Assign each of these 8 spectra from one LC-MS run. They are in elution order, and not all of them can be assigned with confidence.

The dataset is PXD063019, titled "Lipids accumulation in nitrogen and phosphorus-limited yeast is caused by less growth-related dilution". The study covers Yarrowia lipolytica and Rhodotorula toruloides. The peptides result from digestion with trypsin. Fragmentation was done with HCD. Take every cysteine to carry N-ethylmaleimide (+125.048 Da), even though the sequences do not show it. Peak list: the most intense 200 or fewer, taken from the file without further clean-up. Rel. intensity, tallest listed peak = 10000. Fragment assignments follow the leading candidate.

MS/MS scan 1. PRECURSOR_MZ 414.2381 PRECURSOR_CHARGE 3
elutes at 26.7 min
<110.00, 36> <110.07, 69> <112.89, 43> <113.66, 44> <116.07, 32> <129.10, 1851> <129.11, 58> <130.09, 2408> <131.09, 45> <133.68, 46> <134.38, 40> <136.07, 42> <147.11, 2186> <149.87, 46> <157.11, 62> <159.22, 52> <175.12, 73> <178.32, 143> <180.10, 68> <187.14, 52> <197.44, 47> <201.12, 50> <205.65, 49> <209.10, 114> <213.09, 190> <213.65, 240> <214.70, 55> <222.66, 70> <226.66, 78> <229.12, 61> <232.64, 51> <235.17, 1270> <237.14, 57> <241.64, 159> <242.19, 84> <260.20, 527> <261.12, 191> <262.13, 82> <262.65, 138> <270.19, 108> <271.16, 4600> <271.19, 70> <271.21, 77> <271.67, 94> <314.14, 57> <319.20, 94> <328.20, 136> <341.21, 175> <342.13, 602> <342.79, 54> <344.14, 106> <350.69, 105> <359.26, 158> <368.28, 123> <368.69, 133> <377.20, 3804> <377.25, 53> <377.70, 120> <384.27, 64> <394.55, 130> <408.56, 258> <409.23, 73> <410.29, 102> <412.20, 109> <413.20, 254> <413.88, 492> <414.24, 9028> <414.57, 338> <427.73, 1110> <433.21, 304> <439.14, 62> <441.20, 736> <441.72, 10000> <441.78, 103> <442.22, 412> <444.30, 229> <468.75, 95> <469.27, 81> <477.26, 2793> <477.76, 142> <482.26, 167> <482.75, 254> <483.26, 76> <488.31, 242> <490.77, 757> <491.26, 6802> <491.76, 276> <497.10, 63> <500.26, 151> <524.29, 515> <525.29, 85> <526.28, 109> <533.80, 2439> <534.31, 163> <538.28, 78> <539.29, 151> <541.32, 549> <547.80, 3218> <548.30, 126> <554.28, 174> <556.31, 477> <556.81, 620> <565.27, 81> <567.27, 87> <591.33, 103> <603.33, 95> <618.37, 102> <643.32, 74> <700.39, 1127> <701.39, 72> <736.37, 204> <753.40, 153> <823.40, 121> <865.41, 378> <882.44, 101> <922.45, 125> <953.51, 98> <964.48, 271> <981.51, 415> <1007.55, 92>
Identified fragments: 147.11 [y(1)]; 260.20 [y(2)]; 359.26 [y(3)]; 488.31 [y(4)]; 603.33 [y(5)]; 700.39 [y(6)]; 350.69 [y(6)²⁺]; 270.19 [b(2)]; 213.65 [b(3)²⁺]; 541.32 [b(4)]; 271.16 [b(4)²⁺]; 753.40 [b(6)]; 377.20 [b(6)²⁺]; 882.44 [b(7)]; 441.72 [b(7)²⁺]; 981.51 [b(8)]; 491.26 [b(8)²⁺]; 547.80 [b(9)²⁺]; 129.10 [y(1)-H2O]; 130.09 [y(1)-NH3]; 242.19 [y(2)-H2O]; 533.80 [y(9)-H2O²⁺]; 524.29 [b(4)-NH3]; 262.65 [b(4)-NH3²⁺]; 736.37 [b(6)-NH3]; 368.69 [b(6)-NH3²⁺]; 865.41 [b(7)-NH3]; 433.21 [b(7)-NH3²⁺]; 964.48 [b(8)-NH3]; 482.75 [b(8)-NH3²⁺]; 539.29 [b(9)-NH3²⁺]; 129.11 [a(1)]; 953.51 [a(8)]; 408.56 [precursor-NH3³⁺]; 414.24 [precursor³⁺]; 201.12 [int EV-CO]; 213.09 [int DP]; 229.12 [int EV]; 342.13 [int PDE]; 344.14 [int DEV]; 441.20 [int PDEV]; 554.28 [int PDEVI]; 131.09 [y(1)-NH3 M+1]; 271.67 [b(4)²⁺ M+1]; 377.70 [b(6)²⁺ M+1]; 414.57 [precursor³⁺ M+1]; 442.22 [b(7)²⁺ M+1]; 491.76 [b(8)²⁺ M+1]; 534.31 [y(9)-H2O²⁺ M+1]; 548.30 [b(9)²⁺ M+1]; 701.39 [y(6) M+1]
Proposed peptide: RLRDPDEVIK
How sure: almost certain

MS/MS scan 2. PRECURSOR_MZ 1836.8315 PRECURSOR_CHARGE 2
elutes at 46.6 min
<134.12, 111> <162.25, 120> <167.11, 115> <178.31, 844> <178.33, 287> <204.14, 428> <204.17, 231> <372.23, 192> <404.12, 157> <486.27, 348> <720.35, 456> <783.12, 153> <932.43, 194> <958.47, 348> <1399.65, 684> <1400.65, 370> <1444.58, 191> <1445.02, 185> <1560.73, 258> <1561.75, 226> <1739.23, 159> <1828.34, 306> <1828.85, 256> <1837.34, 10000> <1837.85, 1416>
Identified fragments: 372.23 [y(3)]; 720.35 [y(7)]; 932.43 [y(9)]; 1560.73 [y(16)]; 486.27 [b(4)]; 958.47 [b(9)]; 1399.65 [b(14)]; 1828.34 [precursor-NH3²⁺]; 1400.65 [b(14) M+1]; 1828.85 [precursor-NH3²⁺ M+1]
Proposed peptide: RTLDESNAAPAASDAPAMEVDTPSASANPDSSSSPQK
How sure: about even

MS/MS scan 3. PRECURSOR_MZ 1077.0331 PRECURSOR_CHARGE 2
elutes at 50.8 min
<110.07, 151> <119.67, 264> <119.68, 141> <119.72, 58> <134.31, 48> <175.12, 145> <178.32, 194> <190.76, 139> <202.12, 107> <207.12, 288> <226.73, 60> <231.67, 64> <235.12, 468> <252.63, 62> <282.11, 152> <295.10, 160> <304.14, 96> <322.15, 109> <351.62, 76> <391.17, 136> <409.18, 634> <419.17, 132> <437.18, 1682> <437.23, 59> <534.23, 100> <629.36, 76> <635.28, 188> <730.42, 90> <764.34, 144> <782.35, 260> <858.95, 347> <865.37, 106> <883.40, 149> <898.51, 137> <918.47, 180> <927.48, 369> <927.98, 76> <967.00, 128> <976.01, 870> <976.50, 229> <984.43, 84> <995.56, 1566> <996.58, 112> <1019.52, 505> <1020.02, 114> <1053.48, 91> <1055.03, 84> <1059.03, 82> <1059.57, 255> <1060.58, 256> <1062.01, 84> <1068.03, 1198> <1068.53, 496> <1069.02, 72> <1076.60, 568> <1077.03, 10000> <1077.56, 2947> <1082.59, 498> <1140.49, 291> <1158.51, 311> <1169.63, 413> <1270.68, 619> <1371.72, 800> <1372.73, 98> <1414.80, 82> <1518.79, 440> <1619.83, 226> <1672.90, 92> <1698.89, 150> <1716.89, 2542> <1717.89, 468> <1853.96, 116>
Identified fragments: 175.12 [y(1)]; 629.36 [y(6)]; 730.42 [y(7)]; 898.51 [y(9)]; 995.56 [y(10)]; 1082.59 [y(11)]; 1169.63 [y(12)]; 1270.68 [y(13)]; 1371.72 [y(14)]; 1518.79 [y(15)]; 1619.83 [y(16)]; 1716.89 [y(17)]; 858.95 [y(17)²⁺]; 1853.96 [y(18)]; 927.48 [y(18)²⁺]; 976.01 [y(19)²⁺]; 1019.52 [y(20)²⁺]; 437.18 [b(4)]; 534.23 [b(5)]; 635.28 [b(6)]; 782.35 [b(7)]; 883.40 [b(8)]; 984.43 [b(9)]; 1158.51 [b(11)]; 1698.89 [y(17)-H2O]; 918.47 [y(18)-H2O²⁺]; 967.00 [y(19)-H2O²⁺]; 282.11 [b(3)-H2O]; 419.17 [b(4)-H2O]; 764.34 [b(7)-H2O]; 1053.48 [b(10)-H2O]; 1140.49 [b(11)-H2O]; 409.18 [a(4)]; 1068.03 [precursor-H2O²⁺]; 1077.03 [precursor²⁺]; 207.12 [int PH-CO]; 235.12 [int PH]; 304.14 [int SPH-H2O]; 322.15 [int SPH]; 110.07 [imm(H)]; 927.98 [y(18)²⁺ M+1]; 976.50 [y(19)²⁺ M+1]; 1020.02 [y(20)²⁺ M+1]; 1068.53 [precursor-H2O²⁺ M+1]; 1069.02 [precursor-H2O²⁺ M+2]; 1372.73 [y(14) M+1]; 1717.89 [y(17) M+1]
Proposed peptide: DSPHPTFTTSSPPATNGVLAR
How sure: almost certain

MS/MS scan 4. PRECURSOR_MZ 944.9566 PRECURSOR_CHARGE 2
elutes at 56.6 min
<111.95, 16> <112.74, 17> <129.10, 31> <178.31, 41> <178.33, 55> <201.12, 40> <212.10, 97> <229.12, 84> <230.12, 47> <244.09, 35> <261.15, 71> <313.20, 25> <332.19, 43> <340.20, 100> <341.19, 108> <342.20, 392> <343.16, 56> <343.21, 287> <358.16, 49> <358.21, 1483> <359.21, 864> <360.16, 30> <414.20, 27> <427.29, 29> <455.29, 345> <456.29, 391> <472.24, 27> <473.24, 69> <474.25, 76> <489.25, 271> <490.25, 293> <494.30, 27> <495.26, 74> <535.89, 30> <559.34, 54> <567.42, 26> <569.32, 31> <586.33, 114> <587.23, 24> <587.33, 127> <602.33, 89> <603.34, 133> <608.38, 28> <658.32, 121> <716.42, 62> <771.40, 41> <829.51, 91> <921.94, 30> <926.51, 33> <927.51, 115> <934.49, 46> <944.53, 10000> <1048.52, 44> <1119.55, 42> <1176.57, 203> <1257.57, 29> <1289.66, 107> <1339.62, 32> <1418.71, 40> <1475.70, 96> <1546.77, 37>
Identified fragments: 332.19 [y(3)]; 495.26 [y(4)]; 658.32 [y(5)]; 771.40 [y(6)]; 934.49 [y(7)]; 1048.52 [y(8)]; 1119.55 [y(9)]; 1176.57 [y(10)]; 1289.66 [y(11)]; 1418.71 [y(12)]; 1475.70 [y(13)]; 1546.77 [y(14)]; 343.16 [b(3)]; 414.20 [b(4)]; 129.10 [y(1)-H2O]
Proposed peptide: VDQAGELGANYIYYGQK
How sure: highly likely

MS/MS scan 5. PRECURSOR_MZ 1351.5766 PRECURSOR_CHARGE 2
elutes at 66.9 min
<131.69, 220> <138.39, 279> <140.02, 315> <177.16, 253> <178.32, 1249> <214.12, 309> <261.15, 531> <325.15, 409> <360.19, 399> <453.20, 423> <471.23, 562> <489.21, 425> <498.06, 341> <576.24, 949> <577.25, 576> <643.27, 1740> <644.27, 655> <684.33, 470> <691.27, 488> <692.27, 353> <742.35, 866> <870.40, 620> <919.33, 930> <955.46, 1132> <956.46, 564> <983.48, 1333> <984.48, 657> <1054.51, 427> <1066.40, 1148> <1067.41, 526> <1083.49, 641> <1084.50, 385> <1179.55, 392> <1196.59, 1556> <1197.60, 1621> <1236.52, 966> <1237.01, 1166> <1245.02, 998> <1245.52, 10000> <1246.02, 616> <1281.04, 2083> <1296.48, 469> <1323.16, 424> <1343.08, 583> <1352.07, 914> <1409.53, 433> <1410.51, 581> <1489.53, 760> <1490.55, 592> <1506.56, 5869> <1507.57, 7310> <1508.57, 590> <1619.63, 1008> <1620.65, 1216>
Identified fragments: 261.15 [y(3)]; 489.21 [y(4)]; 576.24 [y(5)]; 691.27 [y(6)]; 919.33 [y(7)]; 1066.40 [y(8)]; 1409.53 [y(11)]; 1506.56 [y(12)]; 1619.63 [y(13)]; 1245.02 [y(22)²⁺]; 214.12 [b(3)]; 684.33 [b(8)]; 955.46 [b(11)]; 1083.49 [b(12)]; 1196.59 [b(13)]; 1489.53 [y(12)-NH3]; 1236.52 [y(22)-NH3²⁺]; 1179.55 [b(13)-NH3]; 1343.08 [precursor-NH3²⁺]; 577.25 [y(5) M+1]; 692.27 [y(6) M+1]; 956.46 [b(11) M+1]; 1067.41 [y(8) M+1]; 1084.50 [b(12) M+1]; 1197.60 [b(13) M+1]; 1237.01 [y(22)-NH3²⁺ M+1]; 1490.55 [y(12)-NH3 M+1]; 1507.57 [y(12) M+1]; 1508.57 [y(12) M+2]
Proposed peptide: AAAPGSTQGDVQLPNNDFCDSCGGK
How sure: almost certain

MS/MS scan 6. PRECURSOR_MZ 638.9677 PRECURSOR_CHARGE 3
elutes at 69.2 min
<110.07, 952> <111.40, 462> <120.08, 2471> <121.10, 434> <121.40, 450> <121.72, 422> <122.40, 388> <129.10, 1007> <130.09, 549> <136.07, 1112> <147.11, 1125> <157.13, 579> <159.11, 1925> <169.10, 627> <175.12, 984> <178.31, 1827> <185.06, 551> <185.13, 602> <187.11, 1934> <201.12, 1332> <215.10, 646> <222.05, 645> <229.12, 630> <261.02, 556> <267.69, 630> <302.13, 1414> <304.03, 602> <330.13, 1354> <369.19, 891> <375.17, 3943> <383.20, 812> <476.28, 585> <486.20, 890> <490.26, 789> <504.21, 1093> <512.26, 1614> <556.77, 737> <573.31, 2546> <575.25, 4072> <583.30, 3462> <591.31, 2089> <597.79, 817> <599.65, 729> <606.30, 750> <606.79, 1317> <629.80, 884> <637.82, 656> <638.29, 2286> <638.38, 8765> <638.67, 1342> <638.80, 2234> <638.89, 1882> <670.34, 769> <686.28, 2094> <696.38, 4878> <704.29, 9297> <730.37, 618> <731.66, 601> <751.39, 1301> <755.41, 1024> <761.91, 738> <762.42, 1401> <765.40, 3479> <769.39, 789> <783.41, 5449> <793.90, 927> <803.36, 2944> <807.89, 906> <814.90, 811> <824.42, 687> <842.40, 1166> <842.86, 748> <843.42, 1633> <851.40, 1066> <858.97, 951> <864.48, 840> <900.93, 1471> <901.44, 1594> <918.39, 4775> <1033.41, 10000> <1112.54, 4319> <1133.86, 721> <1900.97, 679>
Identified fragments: 147.11 [y(1)]; 375.17 [y(2)]; 504.21 [y(3)]; 575.25 [y(4)]; 704.29 [y(5)]; 803.36 [y(6)]; 918.39 [y(7)]; 1033.41 [y(8)]; 512.26 [b(5)]; 583.30 [b(6)]; 696.38 [b(7)]; 783.41 [b(8)]; 1112.54 [b(11)]; 556.77 [b(11)²⁺]; 606.30 [b(12)²⁺]; 129.10 [y(1)-H2O]; 130.09 [y(1)-NH3]; 486.20 [y(3)-H2O]; 686.28 [y(5)-H2O]; 765.40 [b(8)-H2O]; 864.48 [b(9)-H2O]; 490.26 [b(10)-H2O²⁺]; 157.13 [int IA-CO]; 159.11 [int SV-CO]; 169.10 [int SV-H2O]; 185.13 [int IA]; 187.11 [int SV]; 201.12 [int IS]; 215.10 [int VD]; 229.12 [int VE]; 302.13 [int SVD]; 330.13 [int VDD]; 110.07 [imm(H)]; 120.08 [imm(F)]
Proposed peptide: GFGHIAISVDDVEAECK
How sure: almost certain

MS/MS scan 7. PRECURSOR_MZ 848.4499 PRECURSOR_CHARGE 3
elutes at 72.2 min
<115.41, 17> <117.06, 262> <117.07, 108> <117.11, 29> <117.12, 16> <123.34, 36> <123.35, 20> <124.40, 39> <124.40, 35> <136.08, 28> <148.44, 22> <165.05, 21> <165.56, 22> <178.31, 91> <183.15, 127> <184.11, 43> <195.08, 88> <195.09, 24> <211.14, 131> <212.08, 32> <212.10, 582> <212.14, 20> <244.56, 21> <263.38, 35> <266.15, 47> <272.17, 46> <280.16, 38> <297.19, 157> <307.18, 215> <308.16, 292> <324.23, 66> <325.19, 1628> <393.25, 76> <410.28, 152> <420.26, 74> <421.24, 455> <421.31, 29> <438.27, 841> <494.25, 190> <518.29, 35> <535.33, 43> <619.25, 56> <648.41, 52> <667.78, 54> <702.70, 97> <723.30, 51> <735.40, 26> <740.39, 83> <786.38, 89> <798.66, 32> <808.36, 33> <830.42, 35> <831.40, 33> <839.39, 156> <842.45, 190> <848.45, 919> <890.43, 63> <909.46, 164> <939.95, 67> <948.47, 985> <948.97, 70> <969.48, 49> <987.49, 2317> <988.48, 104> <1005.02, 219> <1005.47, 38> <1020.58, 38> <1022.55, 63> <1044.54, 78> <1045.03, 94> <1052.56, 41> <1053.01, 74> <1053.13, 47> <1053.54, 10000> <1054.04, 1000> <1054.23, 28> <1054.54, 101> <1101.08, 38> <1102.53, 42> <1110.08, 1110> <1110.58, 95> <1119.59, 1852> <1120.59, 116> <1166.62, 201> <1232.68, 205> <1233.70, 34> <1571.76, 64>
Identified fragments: 890.43 [y(10)]; 987.49 [y(11)]; 494.25 [y(11)²⁺]; 1571.76 [y(16)]; 786.38 [y(16)²⁺]; 948.47 [y(19)²⁺]; 1005.02 [y(20)²⁺]; 1053.54 [y(21)²⁺]; 1110.08 [y(22)²⁺]; 740.39 [y(22)³⁺]; 1166.62 [y(23)²⁺]; 212.10 [b(2)]; 325.19 [b(3)]; 438.27 [b(4)]; 648.41 [b(6)]; 969.48 [y(11)-H2O]; 939.95 [y(19)-NH3²⁺]; 1044.54 [y(21)-H2O²⁺]; 1101.08 [y(22)-H2O²⁺]; 195.08 [b(2)-NH3]; 307.18 [b(3)-H2O]; 308.16 [b(3)-NH3]; 420.26 [b(4)-H2O]; 421.24 [b(4)-NH3]; 518.29 [b(5)-NH3]; 184.11 [a(2)]; 297.19 [a(3)]; 410.28 [a(4)]; 842.45 [precursor-H2O³⁺]; 848.45 [precursor³⁺]; 183.15 [int PL-CO]; 211.14 [int PL]; 324.23 [int PLL]; 535.33 [int PLPAR]; 948.97 [y(19)²⁺ M+1]; 988.48 [y(11) M+1]; 1054.04 [y(21)²⁺ M+1]; 1054.54 [y(21)²⁺ M+2]; 1110.58 [y(22)²⁺ M+1]
Proposed peptide: NPLLPLPARPPQFDPPSSSGATAGR
How sure: highly likely

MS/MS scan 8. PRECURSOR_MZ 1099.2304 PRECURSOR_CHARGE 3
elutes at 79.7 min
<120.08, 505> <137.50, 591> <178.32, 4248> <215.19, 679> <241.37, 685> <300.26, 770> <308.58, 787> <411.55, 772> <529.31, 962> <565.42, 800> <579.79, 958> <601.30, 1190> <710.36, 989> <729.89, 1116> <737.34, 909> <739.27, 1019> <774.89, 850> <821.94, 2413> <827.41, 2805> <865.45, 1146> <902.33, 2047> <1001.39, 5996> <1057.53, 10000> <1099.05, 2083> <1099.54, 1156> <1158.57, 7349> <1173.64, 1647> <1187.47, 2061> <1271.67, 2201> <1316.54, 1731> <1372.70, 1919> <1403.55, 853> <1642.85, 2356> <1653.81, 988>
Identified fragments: 737.34 [y(7)]; 1173.64 [y(11)]; 729.89 [y(14)²⁺]; 1642.85 [y(16)]; 821.94 [y(16)²⁺]; 865.45 [y(17)²⁺]; 710.36 [b(13)²⁺]; 1653.81 [b(15)]; 827.41 [b(15)²⁺]; 601.30 [b(11)-H2O²⁺]; 774.89 [b(14)-H2O²⁺]; 1158.57 [b(22)-NH3²⁺]; 1271.67 [b(24)-NH3²⁺]; 1372.70 [b(26)-NH3²⁺]; 120.08 [imm(F)]
Proposed peptide: VDRPHDTPITSLSFSPSPTSPLLLTTSTDGR
How sure: about even